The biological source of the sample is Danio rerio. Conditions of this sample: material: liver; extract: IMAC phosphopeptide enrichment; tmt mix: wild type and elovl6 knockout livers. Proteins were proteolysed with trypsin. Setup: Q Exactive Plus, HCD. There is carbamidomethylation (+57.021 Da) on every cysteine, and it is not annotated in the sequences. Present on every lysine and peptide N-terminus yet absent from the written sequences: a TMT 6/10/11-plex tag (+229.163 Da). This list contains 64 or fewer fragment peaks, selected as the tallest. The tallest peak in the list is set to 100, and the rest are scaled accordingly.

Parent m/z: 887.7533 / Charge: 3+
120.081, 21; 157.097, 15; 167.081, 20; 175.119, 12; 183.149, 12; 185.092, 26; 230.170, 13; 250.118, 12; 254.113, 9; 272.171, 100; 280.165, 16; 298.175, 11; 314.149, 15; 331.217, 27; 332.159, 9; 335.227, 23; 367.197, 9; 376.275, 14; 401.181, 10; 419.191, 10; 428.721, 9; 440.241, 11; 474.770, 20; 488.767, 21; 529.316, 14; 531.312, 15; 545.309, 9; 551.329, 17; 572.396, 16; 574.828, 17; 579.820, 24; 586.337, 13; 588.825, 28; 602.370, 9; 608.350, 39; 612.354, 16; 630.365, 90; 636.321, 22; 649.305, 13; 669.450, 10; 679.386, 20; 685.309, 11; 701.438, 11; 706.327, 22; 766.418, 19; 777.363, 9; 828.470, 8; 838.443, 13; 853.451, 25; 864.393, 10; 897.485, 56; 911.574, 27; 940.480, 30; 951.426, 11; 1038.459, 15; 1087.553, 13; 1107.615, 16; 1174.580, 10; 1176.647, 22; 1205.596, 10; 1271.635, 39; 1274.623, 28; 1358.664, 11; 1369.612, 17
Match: TPTTPTS[+79.9663]PLSPSFSSSAGPLS[+79.9663]PR [very strong, 98%]
Mods: phosphorylation on S7 and phosphorylation on S21
Elemental formula: C107[13C]4H180N27[15N]O43P2
Mass error: +1.6 ppm
Bonds covered: 14 of 22
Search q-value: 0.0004
Source protein: Transcription elongation factor A protein 3 isoform X1 (tcea3, A0A8M2B4P3)
Protein positions: 593-615
Species: Danio rerio
Neutral mass: 2660.238 Da
Order not fixed by the main ion series: P2-T3, P5-T6, S7-L9, P11-F13, P19-S21
Fragment matches: 272.171 [y2], 630.365 [b4], 897.485 [b7-H3PO4], 608.350 [y6-H3PO4], 1271.635 [y13-H3PO4], 940.480 [y10-H3PO4], 1274.623 [b10-H2O], 331.217 [b1], 185.092 [internal SP], 853.451 [y9-H3PO4], 706.327 [y6], 636.321 [y13-H3PO4(2+)], 120.081 [imm F], 679.386 [y7-H3PO4], 167.081 [internal SP-H2O], 766.418 [y8-H3PO4], 1369.612 [y13], 551.329 [y5-H3PO4], 1107.615 [b9-H3PO4], 280.165 [internal PLS-H2O], 612.354 [b4-H2O], 1038.459 [y10], 157.097 [internal SP-CO], 314.149 [internal PSF-H2O], 529.316 [b3], 1087.553 [y11-H3PO4], 649.305 [y5], 230.170 [whole tag], 175.119 [y1], 298.175 [internal PLS], 1358.664 [y14-H3PO4], 951.426 [y9], 685.309 [y13(2+)], 1174.580 [y12-H3PO4], 419.191 [internal SPSF], 864.393 [y8], 1205.596 [b9], 602.370 [a4], 332.159 [internal PSF], 777.363 [y7], 828.470 [b6]